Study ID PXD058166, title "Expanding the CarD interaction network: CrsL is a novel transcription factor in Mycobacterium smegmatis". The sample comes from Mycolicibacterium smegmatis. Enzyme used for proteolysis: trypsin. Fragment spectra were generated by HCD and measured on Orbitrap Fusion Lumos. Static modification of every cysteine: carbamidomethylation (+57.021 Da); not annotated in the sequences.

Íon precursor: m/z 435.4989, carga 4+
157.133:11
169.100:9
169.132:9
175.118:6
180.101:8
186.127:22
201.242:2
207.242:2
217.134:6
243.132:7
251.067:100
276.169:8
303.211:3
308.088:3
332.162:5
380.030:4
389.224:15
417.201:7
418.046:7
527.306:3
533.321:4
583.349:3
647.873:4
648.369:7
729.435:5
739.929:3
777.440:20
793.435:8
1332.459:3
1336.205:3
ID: LM[Oxidation]ALELFKPFVMKR - very high, 99%
Chemical formula: C82H135N19O18S2
Cleavages seen: 8 of 13
From protein: DNA-directed RNA polymerase subunit beta' (rpoC, A0QS66)
Location: 446-459
Species: Mycolicibacterium smegmatis
Annotated peaks:
175.118: y1+
303.211: y2+
533.321: y4+
777.440: y6+
389.224: y6++
583.349: y9++
647.873: y10++
739.929: y12++
332.162: b3+